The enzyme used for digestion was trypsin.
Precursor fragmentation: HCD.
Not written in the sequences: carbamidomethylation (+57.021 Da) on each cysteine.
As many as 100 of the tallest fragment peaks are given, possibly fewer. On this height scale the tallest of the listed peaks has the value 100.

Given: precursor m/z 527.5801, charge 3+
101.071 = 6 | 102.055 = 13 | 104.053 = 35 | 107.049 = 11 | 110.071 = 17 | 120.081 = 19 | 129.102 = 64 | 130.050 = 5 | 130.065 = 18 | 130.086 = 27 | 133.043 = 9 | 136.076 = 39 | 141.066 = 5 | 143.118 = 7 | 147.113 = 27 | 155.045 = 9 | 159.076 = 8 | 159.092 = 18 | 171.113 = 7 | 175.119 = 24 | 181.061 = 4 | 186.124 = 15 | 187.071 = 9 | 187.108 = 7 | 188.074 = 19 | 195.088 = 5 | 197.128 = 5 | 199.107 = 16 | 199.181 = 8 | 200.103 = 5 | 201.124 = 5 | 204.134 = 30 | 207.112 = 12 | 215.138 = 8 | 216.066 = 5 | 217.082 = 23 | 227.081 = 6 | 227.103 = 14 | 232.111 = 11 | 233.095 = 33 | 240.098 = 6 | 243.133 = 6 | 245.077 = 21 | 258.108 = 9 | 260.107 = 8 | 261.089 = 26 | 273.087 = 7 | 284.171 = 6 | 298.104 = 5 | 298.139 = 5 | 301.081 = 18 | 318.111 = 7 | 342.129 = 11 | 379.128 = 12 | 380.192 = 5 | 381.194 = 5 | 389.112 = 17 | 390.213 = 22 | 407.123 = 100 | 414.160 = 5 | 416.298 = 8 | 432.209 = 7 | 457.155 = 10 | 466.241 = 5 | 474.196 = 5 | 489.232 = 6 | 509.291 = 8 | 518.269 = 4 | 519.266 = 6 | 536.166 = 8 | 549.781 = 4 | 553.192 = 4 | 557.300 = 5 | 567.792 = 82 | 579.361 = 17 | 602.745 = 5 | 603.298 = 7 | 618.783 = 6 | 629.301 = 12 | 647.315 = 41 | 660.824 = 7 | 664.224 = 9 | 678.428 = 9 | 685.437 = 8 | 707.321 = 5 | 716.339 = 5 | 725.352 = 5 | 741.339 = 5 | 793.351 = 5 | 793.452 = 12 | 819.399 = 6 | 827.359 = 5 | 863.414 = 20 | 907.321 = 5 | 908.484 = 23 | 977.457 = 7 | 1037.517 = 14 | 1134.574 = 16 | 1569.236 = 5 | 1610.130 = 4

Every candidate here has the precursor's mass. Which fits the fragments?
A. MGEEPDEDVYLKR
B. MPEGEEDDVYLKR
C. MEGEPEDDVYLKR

C

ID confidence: 99%
Peaks accounted for: 175.119 y1, 416.298 y3, 579.361 y4, 678.428 y5, 793.452 y6, 908.484 y7, 1037.517 y8, 519.266 y8(2+), 1134.574 y9, 567.792 y9(2+), 660.824 y11(2+), 725.352 y12(2+), 261.089 b2, 318.111 b3, 716.339 y12-H2O(2+), 233.095 a2, 342.129 int(PED), 457.155 int(PEDD), 102.055 imm E, 104.053 imm M, 136.076 imm Y